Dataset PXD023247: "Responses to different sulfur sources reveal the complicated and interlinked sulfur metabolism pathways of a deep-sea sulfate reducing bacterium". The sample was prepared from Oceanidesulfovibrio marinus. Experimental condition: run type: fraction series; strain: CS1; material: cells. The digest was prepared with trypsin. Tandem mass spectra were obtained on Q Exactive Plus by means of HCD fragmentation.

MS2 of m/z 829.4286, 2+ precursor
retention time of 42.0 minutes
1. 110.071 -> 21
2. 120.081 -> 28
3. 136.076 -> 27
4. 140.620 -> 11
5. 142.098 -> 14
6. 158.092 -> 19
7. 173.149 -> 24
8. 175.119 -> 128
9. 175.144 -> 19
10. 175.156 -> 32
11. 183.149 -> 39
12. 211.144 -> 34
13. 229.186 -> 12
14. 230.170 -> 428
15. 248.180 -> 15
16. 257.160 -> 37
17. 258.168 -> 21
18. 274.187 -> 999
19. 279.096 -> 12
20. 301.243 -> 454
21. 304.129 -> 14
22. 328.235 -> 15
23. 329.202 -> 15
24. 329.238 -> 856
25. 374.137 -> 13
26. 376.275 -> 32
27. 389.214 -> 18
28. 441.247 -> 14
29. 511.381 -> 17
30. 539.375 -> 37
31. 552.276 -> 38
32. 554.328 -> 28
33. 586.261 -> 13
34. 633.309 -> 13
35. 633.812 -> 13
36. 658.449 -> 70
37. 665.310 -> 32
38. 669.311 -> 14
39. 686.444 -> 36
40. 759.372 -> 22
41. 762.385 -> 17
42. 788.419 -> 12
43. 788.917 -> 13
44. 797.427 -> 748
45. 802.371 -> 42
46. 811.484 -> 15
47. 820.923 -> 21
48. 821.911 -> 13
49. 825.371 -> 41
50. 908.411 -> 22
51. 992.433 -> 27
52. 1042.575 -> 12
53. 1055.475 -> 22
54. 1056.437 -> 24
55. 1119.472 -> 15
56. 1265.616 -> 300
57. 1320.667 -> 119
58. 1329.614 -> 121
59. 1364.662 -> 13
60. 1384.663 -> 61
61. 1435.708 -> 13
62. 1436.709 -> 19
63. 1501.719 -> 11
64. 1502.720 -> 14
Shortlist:
#1 [TMT6plex]-VPLFM[Oxidation]GSEYDVR, 99%
PTMs: a TMT 6/10/11-plex tag on the N-terminus and oxidation on M5; Monoisotopic mass: 1656.8384 Da; Matched intensity: 89%; Bond coverage: 8 of 11; Measured neutral mass: 1656.843 Da
Peak assignments: 120.081 (imm(F)) | 136.076 (imm(Y)) | 158.092 (y1-NH3+) | 175.119 (y1+) | 183.149 (internal PL-CO) | 211.144 (internal PL) | 230.170 (intact tag) | 257.160 (y2-NH3+) | 274.187 (y2+) | 279.096 (internal YD) | 301.243 (a1+) | 329.238 (b1+) | 389.214 (y3+) | 511.381 (a3+) | 539.375 (b3+) | 552.276 (y4+) | 633.309 (y11-CH4SO++) | 633.812 (y11-CH4SO++ M+1) | 658.449 (a4+) | 665.310 (y11++) | 686.444 (b4+) | 797.427 (precursor-CH4SO++) | 825.371 (y7+) | 908.411 (y8-CH4SO+) | 1042.575 (b8-CH4SO+) | 1055.475 (y9-CH4SO+) | 1119.472 (y9+) | 1265.616 (y11-CH4SO+) | 1320.667 (b10-CH4SO+) | 1329.614 (y11+) | 1384.663 (b10+)